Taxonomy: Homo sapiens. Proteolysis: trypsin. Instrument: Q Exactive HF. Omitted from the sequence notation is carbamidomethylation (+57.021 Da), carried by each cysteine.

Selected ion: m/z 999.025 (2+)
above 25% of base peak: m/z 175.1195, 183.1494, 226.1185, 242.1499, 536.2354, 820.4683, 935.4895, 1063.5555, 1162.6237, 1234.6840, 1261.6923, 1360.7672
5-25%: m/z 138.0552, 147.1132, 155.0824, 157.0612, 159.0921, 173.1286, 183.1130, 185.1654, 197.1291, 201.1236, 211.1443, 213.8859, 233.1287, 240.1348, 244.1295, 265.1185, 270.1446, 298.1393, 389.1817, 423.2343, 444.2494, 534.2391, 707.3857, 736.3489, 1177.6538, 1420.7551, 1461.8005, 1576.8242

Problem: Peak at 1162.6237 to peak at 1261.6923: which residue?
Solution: The interval measures 99.0686 and matches valine (V), residue mass 99.0684.

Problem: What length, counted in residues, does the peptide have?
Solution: The peptide has 17 residues.

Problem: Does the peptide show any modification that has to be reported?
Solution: None.

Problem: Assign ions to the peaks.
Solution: [(175.1195, "y(1)"), (423.2343, "y(3)"), (707.3857, "y(6)"), (820.4683, "y(7)"), (935.4895, "y(8)"), (1063.5555, "y(9)"), (1162.6237, "y(10)"), (1261.6923, "y(11)"), (1360.7672, "y(12)"), (1461.8005, "y(13)"), (1576.8242, "y(14)"), (536.2354, "b(4)"), (736.3489, "b(6)"), (265.1185, "a(2)"), (173.1286, "internal TV-CO"), (183.1130, "internal TV-H2O"), (201.1236, "internal TV"), (244.1295, "internal KD")]

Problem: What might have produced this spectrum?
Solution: YEKDTVVVQDLGNIFTR
Confidence: secure, 99%

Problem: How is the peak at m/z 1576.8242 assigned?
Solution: Peak m/z 1576.8242 -> y(14): the last 14 residues (DTVVVQDLGNIFTR), charge 1+.

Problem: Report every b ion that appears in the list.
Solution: b4 and b6.

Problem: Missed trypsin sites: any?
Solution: 1, after K3.